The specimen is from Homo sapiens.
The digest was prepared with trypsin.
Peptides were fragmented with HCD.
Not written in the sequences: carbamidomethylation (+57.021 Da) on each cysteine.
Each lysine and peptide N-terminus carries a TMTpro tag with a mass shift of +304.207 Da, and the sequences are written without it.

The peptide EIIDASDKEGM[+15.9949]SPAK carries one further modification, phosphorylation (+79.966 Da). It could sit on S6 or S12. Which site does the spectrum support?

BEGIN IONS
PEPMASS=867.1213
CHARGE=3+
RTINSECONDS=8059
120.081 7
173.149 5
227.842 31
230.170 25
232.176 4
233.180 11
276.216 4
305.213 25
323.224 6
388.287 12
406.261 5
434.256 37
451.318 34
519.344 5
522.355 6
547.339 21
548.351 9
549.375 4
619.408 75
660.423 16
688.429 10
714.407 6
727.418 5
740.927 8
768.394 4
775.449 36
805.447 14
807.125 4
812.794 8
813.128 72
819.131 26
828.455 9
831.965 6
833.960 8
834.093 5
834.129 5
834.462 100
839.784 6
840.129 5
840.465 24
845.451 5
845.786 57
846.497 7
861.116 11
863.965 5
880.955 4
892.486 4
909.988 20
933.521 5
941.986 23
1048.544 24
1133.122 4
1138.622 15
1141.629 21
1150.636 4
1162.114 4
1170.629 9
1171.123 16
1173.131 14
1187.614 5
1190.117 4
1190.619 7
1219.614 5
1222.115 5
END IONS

The location is S12: EIIDASDKEGM[+15.9949]S[+79.9663]PAK. S12 fits b9++ at 805.447, b10++ at 833.960 and b7 at 1048.544; the alternative, S6, fails to.

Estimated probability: 99%
Ions assigned: whole tag = 305.21, a1 = 406.26, b1 = 434.26, y1 = 451.32, a2 = 519.34, y2 = 522.36, b2 = 547.34, y3 = 619.41, b3 = 660.42, y4-H3PO4 = 688.43, y8-H3PO4++ = 727.42, b8++ = 740.93, y4-H2O = 768.39, b4 = 775.45, b9++ = 805.45, y10-H3PO4++ = 828.46, b10++ = 833.96, parent-H3PO4+++ = 834.46, parent-CH4SO+++ = 845.79, parent-H2O+++ = 861.12, y11-H3PO4++ = 863.97, y6-H3PO4 = 892.49, b6 = 933.52, b12-H3PO4++ = 941.99, b7 = 1048.54